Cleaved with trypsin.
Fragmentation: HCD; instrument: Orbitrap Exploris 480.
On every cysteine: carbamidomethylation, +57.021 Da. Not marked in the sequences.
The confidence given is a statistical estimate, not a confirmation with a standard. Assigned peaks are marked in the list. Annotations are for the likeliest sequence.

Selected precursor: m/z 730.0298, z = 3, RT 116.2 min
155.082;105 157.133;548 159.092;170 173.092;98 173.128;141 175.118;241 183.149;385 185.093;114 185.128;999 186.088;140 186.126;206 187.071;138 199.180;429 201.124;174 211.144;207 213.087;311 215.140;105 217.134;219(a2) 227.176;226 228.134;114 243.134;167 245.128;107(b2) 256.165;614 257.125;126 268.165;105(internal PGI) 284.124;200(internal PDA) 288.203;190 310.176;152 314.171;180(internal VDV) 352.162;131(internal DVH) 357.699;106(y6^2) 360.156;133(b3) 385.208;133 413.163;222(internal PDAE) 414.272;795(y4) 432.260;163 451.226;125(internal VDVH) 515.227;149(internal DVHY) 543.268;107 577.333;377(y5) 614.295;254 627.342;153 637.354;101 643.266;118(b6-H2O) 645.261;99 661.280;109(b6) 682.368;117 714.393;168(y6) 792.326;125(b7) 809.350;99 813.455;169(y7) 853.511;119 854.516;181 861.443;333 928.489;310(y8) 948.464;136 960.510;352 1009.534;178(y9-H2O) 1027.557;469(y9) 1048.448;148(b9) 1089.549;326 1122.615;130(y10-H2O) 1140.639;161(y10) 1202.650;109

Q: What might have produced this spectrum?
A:
- FPDAETMQQIVDVHYPGIK: near certain, 99%
Looks chimeric with: LAALEVSNLDWVK, charge 2, m/z 729.40; its peaks: 185.128 (b2) | 256.165 (b3) | 432.260 (y3) | 861.443 (y7) | 960.510 (y8)